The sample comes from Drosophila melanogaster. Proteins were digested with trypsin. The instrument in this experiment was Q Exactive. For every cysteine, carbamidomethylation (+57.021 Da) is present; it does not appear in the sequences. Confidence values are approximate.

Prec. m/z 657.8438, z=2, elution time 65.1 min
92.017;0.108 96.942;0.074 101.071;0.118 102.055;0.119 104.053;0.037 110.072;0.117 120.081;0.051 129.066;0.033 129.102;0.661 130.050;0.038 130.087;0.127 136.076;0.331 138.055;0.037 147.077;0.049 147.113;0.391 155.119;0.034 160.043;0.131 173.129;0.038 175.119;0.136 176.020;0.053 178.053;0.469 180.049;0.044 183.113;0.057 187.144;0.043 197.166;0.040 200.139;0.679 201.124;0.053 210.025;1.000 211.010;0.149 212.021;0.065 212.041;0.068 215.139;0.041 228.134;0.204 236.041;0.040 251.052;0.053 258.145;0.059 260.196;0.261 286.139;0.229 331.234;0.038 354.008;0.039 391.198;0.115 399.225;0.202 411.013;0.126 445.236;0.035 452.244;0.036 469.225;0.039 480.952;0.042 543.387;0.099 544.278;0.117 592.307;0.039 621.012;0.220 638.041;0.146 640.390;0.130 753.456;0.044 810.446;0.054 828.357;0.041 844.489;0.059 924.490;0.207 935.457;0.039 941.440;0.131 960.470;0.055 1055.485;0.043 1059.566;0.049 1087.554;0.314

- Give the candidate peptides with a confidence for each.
  NLYNNEHVAIK (prob. 99%)

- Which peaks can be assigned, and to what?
  y1: 147.113
y2: 260.196
y3: 331.234
y7: 810.446
y8: 924.490
y9: 1087.554
y9^2+: 544.278
b2: 228.134
b3: 391.198
b9: 1055.485
y1-H2O: 129.102
y1-NH3: 130.087
y10-NH3^2+: 592.307
a2: 200.139
immonium E: 102.055
immonium H: 110.072
immonium Y: 136.076

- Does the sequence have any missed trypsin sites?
  No missed cleavages.

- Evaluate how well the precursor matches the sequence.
  The calculated m/z equals 657.8437; accordingly, the error equals +0.2 ppm.

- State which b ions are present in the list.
  b2, b3 and b9.

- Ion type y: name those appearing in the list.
  y1, y2, y3, y7, y8 and y9.